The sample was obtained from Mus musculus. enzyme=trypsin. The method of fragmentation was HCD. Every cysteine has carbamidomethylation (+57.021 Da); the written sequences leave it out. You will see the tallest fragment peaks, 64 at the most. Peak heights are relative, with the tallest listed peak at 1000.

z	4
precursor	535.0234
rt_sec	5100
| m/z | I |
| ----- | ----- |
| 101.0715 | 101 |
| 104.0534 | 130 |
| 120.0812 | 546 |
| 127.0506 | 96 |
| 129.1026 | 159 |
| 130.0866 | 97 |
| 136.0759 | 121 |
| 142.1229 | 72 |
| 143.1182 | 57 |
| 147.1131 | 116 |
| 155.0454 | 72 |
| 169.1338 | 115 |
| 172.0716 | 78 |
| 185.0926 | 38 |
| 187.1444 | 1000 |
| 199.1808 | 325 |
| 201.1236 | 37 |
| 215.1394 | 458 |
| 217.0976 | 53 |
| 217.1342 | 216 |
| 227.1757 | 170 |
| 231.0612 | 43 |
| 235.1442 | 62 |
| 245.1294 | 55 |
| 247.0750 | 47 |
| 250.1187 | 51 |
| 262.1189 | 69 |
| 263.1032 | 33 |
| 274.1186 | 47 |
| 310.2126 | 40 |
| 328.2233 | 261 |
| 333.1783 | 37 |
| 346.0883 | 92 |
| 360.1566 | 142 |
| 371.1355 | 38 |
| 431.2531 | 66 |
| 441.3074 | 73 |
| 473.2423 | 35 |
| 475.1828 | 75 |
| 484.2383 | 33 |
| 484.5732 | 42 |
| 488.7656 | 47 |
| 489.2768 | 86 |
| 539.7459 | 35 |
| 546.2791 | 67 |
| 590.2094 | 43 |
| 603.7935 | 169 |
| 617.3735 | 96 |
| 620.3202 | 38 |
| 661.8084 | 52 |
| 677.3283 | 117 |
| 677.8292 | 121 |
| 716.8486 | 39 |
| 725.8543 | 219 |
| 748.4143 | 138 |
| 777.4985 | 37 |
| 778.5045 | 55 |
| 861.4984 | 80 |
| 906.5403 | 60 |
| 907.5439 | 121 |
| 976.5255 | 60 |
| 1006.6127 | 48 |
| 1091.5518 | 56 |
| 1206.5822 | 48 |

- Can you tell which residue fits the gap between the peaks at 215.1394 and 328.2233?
  Gap: 113.0839 | Match: leucine or isoleucine (L/I) | Residue mass: 113.0841

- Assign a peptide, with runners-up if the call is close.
  TIILMDPFDDDLMKRGEK
Match confidence: very strong

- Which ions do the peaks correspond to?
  {"147.1131": "y1", "333.1783": "y3", "489.2768": "y4", "617.3735": "y5", "748.4143": "y6", "861.4984": "y7", "431.2531": "y7^2", "976.5255": "y8", "488.7656": "y8^2", "1091.5518": "y9", "546.2791": "y9^2", "1206.5822": "y10", "603.7935": "y10^2", "677.3283": "y11^2", "725.8543": "y12^2", "484.2383": "y12^3", "215.1394": "b2", "328.2233": "b3", "441.3074": "b4", "129.1026": "y1-H2O", "130.0866": "y1-NH3", "716.8486": "y12-H2O^2", "310.2126": "b3-H2O", "187.1444": "a2", "199.1808": "internal-II-CO", "217.1342": "internal-PF-CO", "227.1757": "internal-II", "231.0612": "internal-DD", "245.1294": "internal-PF", "247.0750": "internal-MD", "263.1032": "internal-FD", "346.0883": "internal-DDD", "360.1566": "internal-LMD", "473.2423": "internal-ILMD", "475.1828": "internal-DPFD", "590.2094": "internal-PFDDD", "104.0534": "imm. M", "120.0812": "imm. F", "484.5732": "y12^3 13C", "677.8292": "y11^2 13C"}

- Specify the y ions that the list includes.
  y1, y3, y4, y5, y6, y7, y8, y9, y10, y11 and y12.

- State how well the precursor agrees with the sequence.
  Theoretical m/z 535.0222; mass error +2.3 ppm.